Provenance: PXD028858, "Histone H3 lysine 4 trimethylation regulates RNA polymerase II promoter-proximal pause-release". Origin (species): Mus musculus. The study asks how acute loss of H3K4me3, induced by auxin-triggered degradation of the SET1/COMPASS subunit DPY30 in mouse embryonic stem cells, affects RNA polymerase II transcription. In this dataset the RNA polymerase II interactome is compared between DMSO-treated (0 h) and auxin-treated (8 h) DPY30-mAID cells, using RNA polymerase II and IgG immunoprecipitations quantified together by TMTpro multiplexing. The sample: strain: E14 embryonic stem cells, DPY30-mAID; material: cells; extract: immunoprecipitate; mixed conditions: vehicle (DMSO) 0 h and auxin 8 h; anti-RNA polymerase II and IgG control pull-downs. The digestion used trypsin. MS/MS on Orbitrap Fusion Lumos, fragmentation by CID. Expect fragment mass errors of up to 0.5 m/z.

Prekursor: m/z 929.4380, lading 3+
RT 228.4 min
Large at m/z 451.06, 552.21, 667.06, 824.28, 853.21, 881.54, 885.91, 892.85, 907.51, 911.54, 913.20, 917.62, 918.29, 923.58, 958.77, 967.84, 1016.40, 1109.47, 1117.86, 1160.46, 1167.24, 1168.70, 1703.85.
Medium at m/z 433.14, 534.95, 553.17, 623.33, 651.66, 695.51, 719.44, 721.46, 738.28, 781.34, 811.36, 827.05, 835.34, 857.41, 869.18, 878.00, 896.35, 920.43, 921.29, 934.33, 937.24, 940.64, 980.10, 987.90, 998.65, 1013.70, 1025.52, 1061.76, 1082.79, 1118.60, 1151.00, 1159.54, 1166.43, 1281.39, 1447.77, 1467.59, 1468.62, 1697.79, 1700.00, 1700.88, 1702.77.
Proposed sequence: (tmtpro)-QYANDNGVDGEW(ox)TYDDATK(tmtpro) 85%
Modifications: a TMTpro tag on the N-terminus, oxidation on W12 and a TMTpro tag on K19
Error: -1.5 ppm
Share of listed intensity explained: 38%
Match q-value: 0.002
Organism: Streptococcus sp.
Order taken from the database: Y2-A3, N6-V8, G10-E11, W12-T13
Annotation:
- 433.14: b1
- 451.06: y1
- 552.21: y2
- 553.17: y2 M+1
- 623.33: y3
- 667.06: b3
- 738.28: y4
- 781.34: b4
- 835.34: b12(2+) or y5-H2O
- 853.21: y5
- 885.91: b13(2+)
- 896.35: b5
- 923.58: prec-H2O(3+)
- 967.84: b14(2+)
- 1016.40: y6
- 1082.79: b16(2+)
- 1117.86: b17(2+)
- 1159.54: b18-H2O(2+)
- 1166.43: b8
- 1168.70: b18(2+)
- 1281.39: b9
- 1467.59: b11
- 1468.62: b11 M+1